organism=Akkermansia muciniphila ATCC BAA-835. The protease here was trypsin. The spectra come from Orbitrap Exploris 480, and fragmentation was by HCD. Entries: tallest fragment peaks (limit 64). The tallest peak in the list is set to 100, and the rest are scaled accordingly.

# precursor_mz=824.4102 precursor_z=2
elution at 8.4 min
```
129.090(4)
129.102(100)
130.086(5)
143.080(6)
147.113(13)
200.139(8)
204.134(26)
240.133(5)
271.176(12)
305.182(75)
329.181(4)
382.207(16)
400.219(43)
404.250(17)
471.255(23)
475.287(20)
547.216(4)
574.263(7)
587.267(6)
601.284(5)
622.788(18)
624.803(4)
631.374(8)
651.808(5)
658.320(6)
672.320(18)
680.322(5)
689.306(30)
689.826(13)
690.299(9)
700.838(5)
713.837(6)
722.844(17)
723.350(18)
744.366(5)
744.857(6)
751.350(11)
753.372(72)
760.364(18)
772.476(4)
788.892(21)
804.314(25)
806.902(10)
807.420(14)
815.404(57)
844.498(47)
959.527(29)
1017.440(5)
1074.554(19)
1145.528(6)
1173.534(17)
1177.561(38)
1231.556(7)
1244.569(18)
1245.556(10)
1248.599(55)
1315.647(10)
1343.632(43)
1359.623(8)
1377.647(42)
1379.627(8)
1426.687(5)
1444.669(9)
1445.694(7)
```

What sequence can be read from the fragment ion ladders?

The precursor has m/z 824.4102 and charge 2+, which gives a neutral mass of 1646.806 Da.

y series, C-terminal residue first, counted from water plus a proton (19.018):
y1 147.113: +128.095 = K
y2 204.134: +57.021 = G
y3 305.182: +101.048 = T
y4 404.250: +99.068 = V
y5 475.287: +71.037 = A
y? 631.374: +156.087 = perhaps R, or G + V (order unknown)
y? 844.498: +213.124 = perhaps G + R, or N + V (order unknown)
y? 959.527: +115.029 = D
y? 1074.554: +115.027 = D
y? 1177.561: +103.007 = C
y? 1248.599: +71.038 = A
y? 1377.647: +129.048 = E
Intact peptide (MH+) less the final y ion: 270.17 = an unread stretch

b-ion series, N-terminus onward, starting at 1.007 (a proton):
b2 143.080: +142.073 = a gap consistent with A + A
b3 271.176: +128.096 = K
b4 400.219: +129.043 = E
b5 471.255: +71.036 = A
b6 574.263: +103.008 = C
b8 804.314: +230.051 = a gap consistent with D + D
b10 1017.440: +213.126 = perhaps G + R, or N + V (order unknown)
b? 1173.534: +156.094 = perhaps R, or G + V (order unknown)
b? 1244.569: +71.035 = A
b? 1343.632: +99.063 = V
b? 1444.669: +101.037 = T
MH+ less water exceeds the last b ion by 185.13, corresponding to perhaps G + K (order unknown)

Combined: [142.073 Da]KEACDD[213.126 Da][156.094 Da]AVTGK. These steps give only the mass of each gap.

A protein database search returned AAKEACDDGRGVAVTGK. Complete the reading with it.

- AA: calculated 142.074, observed 142.073
- GR: calculated 213.123, observed 213.126
- GV: calculated 156.090, observed 156.094
Peptide mass: 1646.805 Da (calculated).

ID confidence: 0.99
Interpreted peaks: 129.102 is y1-18, 130.086 is y1-17, 143.080 is b2, 147.113 is y1, 200.139 is AK internal, 204.134 is y2, 271.176 is b3, 305.182 is y3, 329.181 is AKE internal, 382.207 is b4-18, 400.219 is b4, 404.250 is y4, 471.255 is b5, 475.287 is y5, 574.263 is b6, 587.267 is b12^2+, 622.788 is b13^2+, 624.803 is y13^2+, 631.374 is y7, 672.320 is b14^2+, 680.322 is y14-18^2+, 713.837 is b15-18^2+, 722.844 is b15^2+, 723.350 is b15^2+ iso1, 744.366 is y15-18^2+, 744.857 is y15-17^2+, 751.350 is b16^2+, 753.372 is y15^2+, 788.892 is y16^2+, 804.314 is b8, 815.404 is precursor-18^2+, 844.498 is y9, 959.527 is y10, 1017.440 is b10, 1074.554 is y11, 1145.528 is a12, 1173.534 is b12, 1177.561 is y12, 1244.569 is b13, 1248.599 is y13, 1315.647 is a14, 1343.632 is b14, 1359.623 is y14-18, 1377.647 is y14, 1426.687 is b15-18, 1444.669 is b15